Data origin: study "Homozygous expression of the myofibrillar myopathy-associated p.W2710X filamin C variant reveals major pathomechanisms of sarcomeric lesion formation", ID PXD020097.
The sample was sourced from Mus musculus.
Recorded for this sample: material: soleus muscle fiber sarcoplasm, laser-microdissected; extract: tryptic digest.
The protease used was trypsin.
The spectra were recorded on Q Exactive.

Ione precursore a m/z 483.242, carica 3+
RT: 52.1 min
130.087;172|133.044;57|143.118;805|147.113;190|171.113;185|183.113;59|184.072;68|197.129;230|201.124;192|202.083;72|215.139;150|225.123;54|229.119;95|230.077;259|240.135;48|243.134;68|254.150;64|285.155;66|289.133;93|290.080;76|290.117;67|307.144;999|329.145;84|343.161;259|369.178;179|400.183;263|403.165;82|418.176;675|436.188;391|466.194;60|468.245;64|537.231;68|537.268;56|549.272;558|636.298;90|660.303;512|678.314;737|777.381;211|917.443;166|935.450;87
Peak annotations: y1 at 147.11, y2 at 307.14, y3 at 436.19, y4 at 549.27, y5 at 678.31, y6 at 777.38, y8 at 935.45, b2 at 171.11, b3 at 285.16, b4 at 400.18, y1-NH3 at 130.09, y2-H2O at 289.13, y2-NH3 at 290.12, y3-H2O at 418.18, y5-H2O at 660.30, y8-H2O at 917.44, a2 at 143.12, internal TV-H2O at 183.11, internal TV at 201.12, internal ND-CO at 202.08, internal EI-CO at 215.14, internal EI-H2O at 225.12, internal DL at 229.12, internal ND at 230.08, internal EI at 243.13, internal EC(+57.02) at 290.08, internal VND at 329.15, internal NDL at 343.16, internal IEC(+57.02) at 403.17, Imm-C(cam) at 133.04
Candidate: AVNDLGTVEIEC(+57.02)K (confident, 99%)
Modifications: carbamidomethylation on C12; Chemical formula: C60H102N16O23S; Calculated mass: 1446.7024 Da; Taxon: Mus musculus; Residues whose order the peaks leave open: A1-V2, G6-T7